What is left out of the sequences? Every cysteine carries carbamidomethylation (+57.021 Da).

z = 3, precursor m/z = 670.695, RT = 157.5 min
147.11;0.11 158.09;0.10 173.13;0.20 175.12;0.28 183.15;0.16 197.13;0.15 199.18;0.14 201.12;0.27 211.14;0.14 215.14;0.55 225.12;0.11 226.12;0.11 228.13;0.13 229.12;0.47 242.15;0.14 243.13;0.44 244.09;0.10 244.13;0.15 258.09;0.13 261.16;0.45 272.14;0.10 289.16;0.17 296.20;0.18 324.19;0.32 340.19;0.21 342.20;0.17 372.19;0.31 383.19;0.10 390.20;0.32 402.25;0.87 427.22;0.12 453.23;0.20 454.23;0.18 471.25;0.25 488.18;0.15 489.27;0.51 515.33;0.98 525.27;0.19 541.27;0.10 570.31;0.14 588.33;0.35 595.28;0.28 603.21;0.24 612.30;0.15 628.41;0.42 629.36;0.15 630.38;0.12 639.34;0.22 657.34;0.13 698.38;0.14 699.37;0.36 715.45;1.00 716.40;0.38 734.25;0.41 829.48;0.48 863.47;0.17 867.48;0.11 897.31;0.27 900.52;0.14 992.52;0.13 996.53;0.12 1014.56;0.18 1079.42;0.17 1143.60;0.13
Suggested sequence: ELVEVSPLENAIQVVENK
Estimated probability: 99%
Modifications: none; Chemical formula: C88H148N22O31; Theoretical neutral mass: 2009.0681 Da; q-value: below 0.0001; Taxon: Mus musculus
Annotation:
147.11;0.11(y1) 158.09;0.10(unassigned) 173.13;0.20(unassigned) 175.12;0.28(unassigned) 183.15;0.16(internal-PL-CO) 197.13;0.15(unassigned) 199.18;0.14(unassigned) 201.12;0.27(internal-VE-CO) 211.14;0.14(internal-PL) 215.14;0.55(a2) 225.12;0.11(b2-H2O) 226.12;0.11(unassigned) 228.13;0.13(internal-QV) 229.12;0.47(internal-VE) 242.15;0.14(internal-IQ) 243.13;0.44(b2) 244.09;0.10(internal-EN) 244.13;0.15(y2-NH3) 258.09;0.13(unassigned) 261.16;0.45(y2) 272.14;0.10(unassigned) 289.16;0.17(unassigned) 296.20;0.18(unassigned) 324.19;0.32(b3-H2O) 340.19;0.21(internal-PLE) 342.20;0.17(b3) 372.19;0.31(y3-H2O) 383.19;0.10(unassigned) 390.20;0.32(y3) 402.25;0.87(unassigned) 427.22;0.12(internal-SPLE) 453.23;0.20(b4-H2O) 454.23;0.18(internal-PLEN) 471.25;0.25(b4) 488.18;0.15(unassigned) 489.27;0.51(y4) 515.33;0.98(unassigned) 525.27;0.19(internal-PLENA) 541.27;0.10(unassigned) 570.31;0.14(b5) 588.33;0.35(y5) 595.28;0.28(unassigned) 603.21;0.24(unassigned) 612.30;0.15(unassigned) 628.41;0.42(unassigned) 629.36;0.15(unassigned) 630.38;0.12(unassigned) 639.34;0.22(b6-H2O) 657.34;0.13(b6) 698.38;0.14(y6-H2O) 699.37;0.36(y6-NH3) 715.45;1.00(unassigned) 716.40;0.38(y6) 734.25;0.41(unassigned) 829.48;0.48(y7) 863.47;0.17(unassigned) 867.48;0.11(b8) 897.31;0.27(unassigned) 900.52;0.14(y8) 992.52;0.13(unassigned) 996.53;0.12(b9) 1014.56;0.18(y9) 1079.42;0.17(unassigned) 1143.60;0.13(y10)

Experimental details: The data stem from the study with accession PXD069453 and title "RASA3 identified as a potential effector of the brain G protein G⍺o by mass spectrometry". The biological material was derived from Mus musculus. Sample details: material: whole brain lysate immunoprecipitate; treatment: anti-Gαo IP, GDP; dose: 100 µM nucleotide; extract: gel plug in-gel tryptic digest. enzyme=trypsin. Acquisition instrument: Q Exactive Plus.